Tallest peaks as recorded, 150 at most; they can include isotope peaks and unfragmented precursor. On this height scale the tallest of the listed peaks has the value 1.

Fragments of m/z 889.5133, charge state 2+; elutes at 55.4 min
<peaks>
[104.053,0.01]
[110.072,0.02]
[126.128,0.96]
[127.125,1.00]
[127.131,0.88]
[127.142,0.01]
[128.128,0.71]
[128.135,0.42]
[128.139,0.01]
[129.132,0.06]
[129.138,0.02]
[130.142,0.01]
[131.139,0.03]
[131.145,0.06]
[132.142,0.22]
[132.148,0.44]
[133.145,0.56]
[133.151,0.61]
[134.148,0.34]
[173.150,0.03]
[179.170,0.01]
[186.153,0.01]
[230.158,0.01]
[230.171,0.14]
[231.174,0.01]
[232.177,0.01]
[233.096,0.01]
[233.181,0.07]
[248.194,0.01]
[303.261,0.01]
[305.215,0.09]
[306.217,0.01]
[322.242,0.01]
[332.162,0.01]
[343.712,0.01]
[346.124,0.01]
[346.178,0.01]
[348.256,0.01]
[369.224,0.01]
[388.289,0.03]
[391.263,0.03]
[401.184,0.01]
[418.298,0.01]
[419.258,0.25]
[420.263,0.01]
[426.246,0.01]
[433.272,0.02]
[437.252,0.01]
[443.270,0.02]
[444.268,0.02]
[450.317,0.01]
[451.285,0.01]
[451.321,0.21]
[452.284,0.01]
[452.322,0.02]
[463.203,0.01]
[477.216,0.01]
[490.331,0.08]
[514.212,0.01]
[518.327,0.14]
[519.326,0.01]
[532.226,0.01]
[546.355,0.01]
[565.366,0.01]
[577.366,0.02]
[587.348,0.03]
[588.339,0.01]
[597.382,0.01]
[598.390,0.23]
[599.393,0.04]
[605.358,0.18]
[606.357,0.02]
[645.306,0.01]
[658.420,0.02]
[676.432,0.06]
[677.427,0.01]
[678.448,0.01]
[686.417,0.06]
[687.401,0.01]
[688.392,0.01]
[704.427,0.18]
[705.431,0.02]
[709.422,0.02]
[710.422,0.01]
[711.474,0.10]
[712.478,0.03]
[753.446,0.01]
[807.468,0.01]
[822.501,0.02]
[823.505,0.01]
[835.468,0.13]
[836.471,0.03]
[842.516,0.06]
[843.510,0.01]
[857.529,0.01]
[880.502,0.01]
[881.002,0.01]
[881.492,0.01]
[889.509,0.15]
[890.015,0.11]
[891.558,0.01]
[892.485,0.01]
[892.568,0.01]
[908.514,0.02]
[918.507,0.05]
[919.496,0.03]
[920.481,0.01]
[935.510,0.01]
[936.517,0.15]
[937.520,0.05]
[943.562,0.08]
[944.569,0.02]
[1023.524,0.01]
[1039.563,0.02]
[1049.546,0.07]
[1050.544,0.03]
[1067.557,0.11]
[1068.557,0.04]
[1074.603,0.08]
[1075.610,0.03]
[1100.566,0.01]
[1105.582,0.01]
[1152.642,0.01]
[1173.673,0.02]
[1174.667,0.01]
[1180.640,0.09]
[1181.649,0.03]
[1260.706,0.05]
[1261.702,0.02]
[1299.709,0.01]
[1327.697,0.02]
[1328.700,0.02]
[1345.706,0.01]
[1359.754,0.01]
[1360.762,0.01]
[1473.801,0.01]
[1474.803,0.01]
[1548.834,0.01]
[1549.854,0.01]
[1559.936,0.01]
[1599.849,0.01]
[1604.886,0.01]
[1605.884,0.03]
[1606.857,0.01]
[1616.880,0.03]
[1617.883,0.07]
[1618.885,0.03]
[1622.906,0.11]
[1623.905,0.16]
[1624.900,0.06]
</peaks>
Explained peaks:
* 451.321 = y1 +K[TMTpro]
* 598.390 = y2 +F
* 711.474 = y3 +I
* 842.516 = y4 +M
* 943.562 = y5 +T
* 1074.603 = y6 +M
* 1173.673 = y7 +V
* 1260.706 = y8 +S
* 419.258 = b1 +[TMTpro]-N
* 518.327 = b2 +V
* 605.358 = b3 +S
* 704.427 = b4 +V
* 835.468 = b5 +M
* 936.517 = b6 +T
* 1067.557 = b7 +M
* 1180.640 = b8 +I
* 686.417 = b4-18
* 687.401 = b4-17
* 918.507 = b6-18
* 919.496 = b6-17
* 1049.546 = b7-18
* 391.263 = a1
* 490.331 = a2
* 577.366 = a3
* 676.432 = a4
* 807.468 = a5
* 1039.563 = a7
* 1152.642 = a8
* 880.502 = parent-18(2+)
* 889.509 = parent(2+)
* 233.096 = MT internal
* 332.162 = VMT internal
* 346.178 = TMI internal
* 463.203 = VMTM internal
* 104.053 = M immonium
* 305.215 = tag ion
* 126.128 = reporter ion
* 127.125 = reporter ion
* 127.131 = reporter ion
* 128.128 = reporter ion
* 128.135 = reporter ion
* 128.139 = reporter ion
* 129.132 = reporter ion
* 129.138 = reporter ion
* 130.142 = reporter ion
* 131.139 = reporter ion
* 131.145 = reporter ion
* 132.142 = reporter ion
* 132.148 = reporter ion
* 133.145 = reporter ion
* 133.151 = reporter ion
* 134.148 = reporter ion
* 306.217 = tag ion isotope
* 420.263 = b1 isotope
* 452.322 = y1 isotope
* 519.326 = b2 isotope
* 599.393 = y2 isotope
* 606.357 = b3 isotope
* 705.431 = b4 isotope
* 712.478 = y3 isotope
* 836.471 = b5 isotope
* 881.002 = parent-18(2+) isotope
* 890.015 = parent(2+) isotope
* 937.520 = b6 isotope
* 944.569 = y5 isotope
* 1050.544 = b7-18 isotope
* 1068.557 = b7 isotope
* 1075.610 = y6 isotope
* 1174.667 = y7 isotope
* 1181.649 = b8 isotope
* 1261.702 = y8 isotope
Best match: [TMTpro]-NVSVMTMIFK[TMTpro]
Posterior probability: 99%
Mods: a TMTpro tag on the N-terminus and a TMTpro tag on K10
Explained intensity: 87%
Bond coverage: 9 of 9
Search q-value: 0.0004
Observed mass: 1777.012 Da

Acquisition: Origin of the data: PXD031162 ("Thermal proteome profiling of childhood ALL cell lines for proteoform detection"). The sample derives from Homo sapiens. Sample details: material: cells; health: childhood B cell precursor acute lymphoblastic leukemia; extract: soluble protein after heat treatment; fraction: 56. enzyme=trypsin. Mass spectrometer Q Exactive HF, fragmentation HCD.